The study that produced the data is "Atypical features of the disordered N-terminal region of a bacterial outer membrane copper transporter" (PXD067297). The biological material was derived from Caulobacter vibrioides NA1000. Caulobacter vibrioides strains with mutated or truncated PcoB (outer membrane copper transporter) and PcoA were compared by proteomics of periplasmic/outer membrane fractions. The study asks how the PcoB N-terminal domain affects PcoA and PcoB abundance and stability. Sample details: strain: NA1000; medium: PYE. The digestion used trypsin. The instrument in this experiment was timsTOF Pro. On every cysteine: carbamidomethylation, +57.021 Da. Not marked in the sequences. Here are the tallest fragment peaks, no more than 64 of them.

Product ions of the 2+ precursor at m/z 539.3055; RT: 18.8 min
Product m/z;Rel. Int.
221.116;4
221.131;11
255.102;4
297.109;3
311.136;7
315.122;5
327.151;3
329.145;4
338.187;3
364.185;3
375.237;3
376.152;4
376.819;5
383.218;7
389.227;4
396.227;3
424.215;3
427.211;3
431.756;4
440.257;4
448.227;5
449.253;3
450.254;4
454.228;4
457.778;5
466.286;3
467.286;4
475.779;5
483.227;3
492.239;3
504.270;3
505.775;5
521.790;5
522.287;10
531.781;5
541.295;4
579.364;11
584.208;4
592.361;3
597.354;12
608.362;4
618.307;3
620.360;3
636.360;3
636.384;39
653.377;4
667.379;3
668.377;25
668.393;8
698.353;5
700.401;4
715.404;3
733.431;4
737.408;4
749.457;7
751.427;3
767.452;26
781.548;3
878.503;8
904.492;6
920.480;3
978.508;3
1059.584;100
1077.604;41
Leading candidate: QAELGLKYR 99%
Modifications: none; Chemical formula: C48H80N14O14; Calculated monoisotopic mass: 1076.5978 Da; Backbone bonds with an ion: 6 of 8; Precursor neutral mass: 1076.596 Da; Order taken from the database: Q1-A2, Y8-R9
Peak annotations: 338.187: y2+, 466.286: y3+, 579.364: y4+, 636.384: y5+, 749.457: y6+, 375.237: y6++, 878.503: y7+, 329.145: b3+, 449.253: y3-NH3+, 311.136: b3-H2O+, 424.215: b4-H2O+, 1077.604: parent+